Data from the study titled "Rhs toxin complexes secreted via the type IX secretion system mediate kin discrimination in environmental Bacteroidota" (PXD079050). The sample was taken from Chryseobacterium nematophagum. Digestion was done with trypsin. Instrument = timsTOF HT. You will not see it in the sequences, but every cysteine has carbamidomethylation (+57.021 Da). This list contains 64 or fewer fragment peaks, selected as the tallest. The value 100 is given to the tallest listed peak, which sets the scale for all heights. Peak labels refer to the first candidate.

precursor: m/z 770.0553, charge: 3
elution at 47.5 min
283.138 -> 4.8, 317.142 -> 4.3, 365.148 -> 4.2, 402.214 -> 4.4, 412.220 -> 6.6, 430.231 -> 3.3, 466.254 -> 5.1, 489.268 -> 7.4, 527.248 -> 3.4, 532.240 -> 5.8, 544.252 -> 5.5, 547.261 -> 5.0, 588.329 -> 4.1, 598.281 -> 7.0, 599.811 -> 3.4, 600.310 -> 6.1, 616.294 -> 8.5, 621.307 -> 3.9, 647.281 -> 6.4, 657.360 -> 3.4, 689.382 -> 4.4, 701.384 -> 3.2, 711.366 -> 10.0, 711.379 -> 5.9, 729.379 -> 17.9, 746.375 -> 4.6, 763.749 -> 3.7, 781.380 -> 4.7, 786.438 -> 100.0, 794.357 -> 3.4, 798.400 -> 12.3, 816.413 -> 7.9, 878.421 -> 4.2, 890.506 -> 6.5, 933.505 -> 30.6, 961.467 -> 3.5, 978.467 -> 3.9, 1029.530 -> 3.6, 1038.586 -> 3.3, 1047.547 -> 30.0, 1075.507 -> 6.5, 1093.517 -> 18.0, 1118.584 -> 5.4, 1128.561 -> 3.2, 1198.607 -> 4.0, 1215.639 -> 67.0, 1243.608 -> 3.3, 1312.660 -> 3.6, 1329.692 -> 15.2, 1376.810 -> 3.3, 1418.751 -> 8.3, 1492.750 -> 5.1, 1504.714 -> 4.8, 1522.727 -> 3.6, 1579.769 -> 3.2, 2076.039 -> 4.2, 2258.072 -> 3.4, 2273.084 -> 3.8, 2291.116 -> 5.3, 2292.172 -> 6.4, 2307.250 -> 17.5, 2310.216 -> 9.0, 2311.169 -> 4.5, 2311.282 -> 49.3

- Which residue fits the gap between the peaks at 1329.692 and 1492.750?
  The residue matching the gap of 163.058 is tyrosine (Y), residue mass 163.063.

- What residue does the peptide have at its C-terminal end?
  Lysine (K).

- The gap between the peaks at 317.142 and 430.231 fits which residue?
  The gap equals 113.089 and corresponds to leucine or isoleucine (L/I), which has a residue mass of 113.084.

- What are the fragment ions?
  489.268 is y4, 588.329 is y5, 689.382 is y6, 786.438 is y7, 933.505 is y8, 1047.547 is y9, 1118.584 is y10, 1215.639 is y11, 1329.692 is y12, 1492.750 is y13, 1579.769 is y14, 317.142 is b3, 430.231 is b4, 616.294 is b6, 729.379 is b7, 816.413 is b8, 1093.517 is b10, 1522.727 is b14, 1029.530 is y9-18, 1198.607 is y11-17, 599.811 is y11-17^2, 1312.660 is y12-17, 781.380 is y14-18^2, 2076.039 is y19-17, 412.220 is b4-18, 527.248 is b5-18, 598.281 is b6-18, 711.366 is b7-18, 798.400 is b8-18, 961.467 is b9-18, 1075.507 is b10-18, 1243.608 is b12-18, 1504.714 is b14-18, 701.384 is a7, 283.138 is internal NPA, 365.148 is internal SYN

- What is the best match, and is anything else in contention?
  1. SQTIDALSYNPANFPTVNVEK (prob. 0.99)

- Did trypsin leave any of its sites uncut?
  Count: 0.

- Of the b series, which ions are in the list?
  b3, b4, b6, b7, b8, b10 and b14.

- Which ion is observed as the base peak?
  Peak m/z 786.438 -> y7: the last 7 residues (PTVNVEK), charge 1+.

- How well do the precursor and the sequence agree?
  From the calculated m/z, 770.0534, an error of +2.5 ppm follows.